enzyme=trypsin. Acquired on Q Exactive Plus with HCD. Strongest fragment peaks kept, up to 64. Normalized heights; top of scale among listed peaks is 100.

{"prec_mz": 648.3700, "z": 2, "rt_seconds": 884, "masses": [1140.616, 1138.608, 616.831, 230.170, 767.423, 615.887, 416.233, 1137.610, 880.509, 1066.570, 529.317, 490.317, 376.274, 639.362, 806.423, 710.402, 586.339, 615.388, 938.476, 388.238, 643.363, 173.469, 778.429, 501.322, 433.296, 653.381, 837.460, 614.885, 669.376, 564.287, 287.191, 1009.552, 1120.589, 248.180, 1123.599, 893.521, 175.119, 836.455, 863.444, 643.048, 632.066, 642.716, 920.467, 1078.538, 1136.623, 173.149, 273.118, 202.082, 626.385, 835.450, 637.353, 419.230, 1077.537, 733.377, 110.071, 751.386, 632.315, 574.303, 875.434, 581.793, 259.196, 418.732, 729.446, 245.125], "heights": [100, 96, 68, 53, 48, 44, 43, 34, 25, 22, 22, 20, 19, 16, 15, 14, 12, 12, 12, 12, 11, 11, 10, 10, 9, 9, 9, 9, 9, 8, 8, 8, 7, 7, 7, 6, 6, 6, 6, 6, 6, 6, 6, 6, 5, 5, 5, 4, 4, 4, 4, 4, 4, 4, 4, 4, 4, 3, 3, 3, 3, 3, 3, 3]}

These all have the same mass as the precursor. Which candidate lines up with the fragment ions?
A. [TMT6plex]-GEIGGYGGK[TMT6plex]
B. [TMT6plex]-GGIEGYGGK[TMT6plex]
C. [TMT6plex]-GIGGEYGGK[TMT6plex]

The answer is A.

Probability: 99%
Peak annotations: 230.170: whole tag | 259.196: a1+ | 287.191: b1+ | 376.274: y1+ | 388.238: a2+ | 416.233: b2+ | 433.296: y2+ | 490.317: y3+ | 501.322: a3+ | 529.317: b3+ | 586.339: b4+ | 639.362: precursor-H2O++ | 643.363: b5+ | 653.381: y4+ | 710.402: y5+ | 767.423: y6+ | 778.429: a6+ | 806.423: b6+ | 835.450: a7+ | 863.444: b7+ | 880.509: y7+ | 920.467: b8+ | 1009.552: y8+